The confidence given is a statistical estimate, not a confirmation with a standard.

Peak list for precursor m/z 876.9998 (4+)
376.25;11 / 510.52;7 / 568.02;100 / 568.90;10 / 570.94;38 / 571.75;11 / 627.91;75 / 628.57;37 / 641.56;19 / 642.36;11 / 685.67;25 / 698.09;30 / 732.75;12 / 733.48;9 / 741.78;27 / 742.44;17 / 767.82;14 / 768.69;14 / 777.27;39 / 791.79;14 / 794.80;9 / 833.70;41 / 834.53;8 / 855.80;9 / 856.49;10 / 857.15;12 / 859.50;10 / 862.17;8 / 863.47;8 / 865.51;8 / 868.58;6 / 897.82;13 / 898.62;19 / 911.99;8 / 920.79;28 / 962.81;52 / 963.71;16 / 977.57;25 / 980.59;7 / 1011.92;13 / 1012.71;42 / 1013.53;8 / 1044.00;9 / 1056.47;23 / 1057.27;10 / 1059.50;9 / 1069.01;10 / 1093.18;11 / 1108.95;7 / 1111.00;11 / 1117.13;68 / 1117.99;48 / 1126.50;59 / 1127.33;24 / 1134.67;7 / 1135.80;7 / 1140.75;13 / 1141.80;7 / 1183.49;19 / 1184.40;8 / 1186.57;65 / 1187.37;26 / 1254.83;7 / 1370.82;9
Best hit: [TMT6plex]-TMSK[TMT6plex]LDFLSALEEVIDNPFYK[TMT6plex]K[TMT6plex]
Estimated confidence: 0.99
Intensity explained: 60% | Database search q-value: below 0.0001 | Observed mass: 3503.970 Da | Residues the ladder does not order: T1-L5, P18-Y20
Labelled peaks:
376.25;11 = y1 / 510.52;7 = b5++ / 568.02;100 = b6++ / 568.90;10 = ? / 570.94;38 = y5++ / 571.75;11 = ? / 627.91;75 = y6++ / 628.57;37 = ? / 641.56;19 = b7++ / 642.36;11 = ? / 685.67;25 = y7++ / 698.09;30 = b8++ / 732.75;12 = ? / 733.48;9 = y2 / 741.78;27 = ? / 742.44;17 = ? / 767.82;14 = ? / 768.69;14 = ? / 777.27;39 = b10++ / 791.79;14 = ? / 794.80;9 = ? / 833.70;41 = b11++ / 834.53;8 = ? / 855.80;9 = ? / 856.49;10 = ? / 857.15;12 = ? / 859.50;10 = ? / 862.17;8 = ? / 863.47;8 = ? / 865.51;8 = ? / 868.58;6 = ? / 897.82;13 = ? / 898.62;19 = ? / 911.99;8 = ? / 920.79;28 = y11++ / 962.81;52 = b13++ / 963.71;16 = ? / 977.57;25 = ? / 980.59;7 = ? / 1011.92;13 = b14++ / 1012.71;42 = y13++ / 1013.53;8 = ? / 1044.00;9 = ? / 1056.47;23 = y14++ / 1057.27;10 = ? / 1059.50;9 = ? / 1069.01;10 = b15++ / 1093.18;11 = ? / 1108.95;7 = ? / 1111.00;11 = ? / 1117.13;68 = b16-H2O++ / 1117.99;48 = ? / 1126.50;59 = b16++ / 1127.33;24 = ? / 1134.67;7 = b6 / 1135.80;7 = ? / 1140.75;13 = y5 / 1141.80;7 = y5 13C / 1183.49;19 = b17++ / 1184.40;8 = ? / 1186.57;65 = y16++ / 1187.37;26 = ? / 1254.83;7 = y6 / 1370.82;9 = ?

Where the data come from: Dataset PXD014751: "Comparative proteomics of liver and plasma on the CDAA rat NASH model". The sample originates from Rattus norvegicus. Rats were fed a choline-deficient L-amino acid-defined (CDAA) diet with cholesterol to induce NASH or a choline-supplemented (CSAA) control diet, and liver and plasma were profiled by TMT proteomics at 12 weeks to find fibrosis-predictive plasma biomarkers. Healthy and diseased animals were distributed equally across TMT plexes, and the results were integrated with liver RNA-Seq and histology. The sample: strain: Han Wistar (RjHan:WI); time: 12 weeks on diet; diet: CDAA and CSAA animals mixed in one TMT plex. Peptides were produced with trypsin as the protease. Instrument: Orbitrap Fusion Lumos; fragmentation: CID. Fragment masses are of low resolution, good to about 0.5 m/z.